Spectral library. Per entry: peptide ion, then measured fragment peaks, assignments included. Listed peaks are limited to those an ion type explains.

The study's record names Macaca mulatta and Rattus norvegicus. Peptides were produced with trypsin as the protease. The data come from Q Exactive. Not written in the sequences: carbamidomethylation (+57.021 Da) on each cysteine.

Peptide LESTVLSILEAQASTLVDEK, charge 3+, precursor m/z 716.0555
173.127 | 13 internal TV-CO
200.100 | 34 internal AQ
201.123 | 16 internal TV
215.137 | 69 a2
227.172 | 9 internal IL
243.132 | 89 b2
258.142 | 34 y2-H2O
270.141 | 9 internal STV-H2O
276.152 | 37 y2
288.154 | 9 internal STV
296.193 | 10 internal TVL-H2O
314.206 | 17 internal TVL
391.179 | 53 y3
413.193 | 13 b4-H2O
443.245 | 11 internal SILE
490.244 | 40 y4
512.266 | 14 b5-H2O
530.280 | 11 b5
603.328 | 20 y5
704.376 | 15 y6
712.382 | 39 b7-H2O
791.405 | 74 y7
825.459 | 29 b8-H2O
862.438 | 100 y8
973.471 | 34 y9-NH3
990.492 | 19 y9
1061.542 | 58 y10
Certainty: near certain

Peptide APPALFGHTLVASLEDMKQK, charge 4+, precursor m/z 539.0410
169.097 | 100 b2
258.144 | 19 y2-NH3
275.170 | 16 y2
282.180 | 17 internal PAL
403.264 | 19 y3
534.306 | 29 y4
552.816 | 10 b11++
649.328 | 35 y5
760.373 | 7 y6-H2O
778.372 | 57 y6
891.457 | 21 y7
944.496 | 7 y17++
978.490 | 43 y8
1049.526 | 54 y9
1148.591 | 32 y10
Certainty: near certain

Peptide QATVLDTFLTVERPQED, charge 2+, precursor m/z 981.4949
172.108 | 16 a2
173.128 | 12 internal TV-CO
182.092 | 13 b2-H2O
183.076 | 8 b2-NH3
200.102 | 35 b2
201.123 | 12 internal TV
226.117 | 17 internal PQ
245.076 | 4 y2-H2O
283.139 | 38 b3-H2O
284.123 | 12 b3-NH3
301.149 | 27 b3
330.166 | 4 internal LDT
355.158 | 3 internal PQE
382.208 | 28 b4-H2O
383.191 | 35 b4-NH3
400.219 | 12 b4
488.197 | 20 y4
495.292 | 11 b5-H2O
496.278 | 17 b5-NH3
610.317 | 16 b6-H2O
611.306 | 8 b6-NH3
644.296 | 33 y5
711.366 | 9 b7-H2O
712.355 | 9 b7-NH3
755.326 | 4 y6-H2O
773.336 | 42 y6
858.439 | 9 b8-H2O
872.407 | 37 y7
971.513 | 8 b9-H2O
973.455 | 86 y8
1068.522 | 4 y9-H2O
1072.555 | 4 b10-H2O
1086.539 | 67 y9
1233.607 | 55 y10
1316.633 | 8 y11-H2O
1334.656 | 70 y11
1431.666 | 15 y12-H2O
1449.679 | 100 y12
1457.763 | 4 b13-NH3
1474.788 | 8 b13
1544.761 | 10 y13-H2O
1562.763 | 87 y13
1661.824 | 23 y14
1762.881 | 24 y15
Certainty: near certain

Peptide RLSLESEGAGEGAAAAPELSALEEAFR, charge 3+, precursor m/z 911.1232
244.091 | 8 internal GEG
522.263 | 7 y4
584.780 | 7 b12-H2O++
593.786 | 21 b12++
599.351 | 6 b5
620.301 | 6 b13-H2O++
629.301 | 11 b13++
631.324 | 10 y11++
656.317 | 7 b14-NH3++
664.825 | 6 b14++
764.390 | 7 y6
798.386 | 18 b7-NH3
835.423 | 8 y7
922.459 | 21 y8
943.480 | 12 b9
1000.497 | 6 b10
1035.539 | 16 y9
1129.544 | 6 b11
1164.585 | 6 y10
1186.572 | 6 b12
1261.638 | 100 y11
1332.674 | 15 y12
1399.683 | 7 b15
1403.719 | 10 y13
1442.722 | 8 a16
1470.712 | 24 b16
Certainty: near certain

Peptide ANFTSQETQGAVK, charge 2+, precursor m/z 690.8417
120.081 | 39 imm F
129.102 | 54 y1-H2O
130.086 | 16 y1-NH3
147.113 | 22 y1
158.091 | 7 a2
169.060 | 19 b2-NH3
186.087 | 100 b2
216.096 | 7 internal SQ
221.128 | 15 internal FT-CO
231.111 | 6 internal FT-H2O
234.122 | 7 internal NF-CO
246.180 | 13 y2
249.123 | 14 internal FT
258.107 | 6 internal QE
262.117 | 5 internal NF
316.126 | 5 b3-NH3
333.155 | 22 b3
374.240 | 26 y4
416.188 | 7 b4-H2O
417.176 | 9 b4-NH3
434.200 | 5 b4
485.268 | 5 y5-NH3
502.296 | 10 y5
603.346 | 32 y6
732.389 | 29 y7
843.413 | 16 y8-NH3
860.441 | 25 y8
947.476 | 78 y9
1048.525 | 51 y10
1195.589 | 20 y11
Certainty: near certain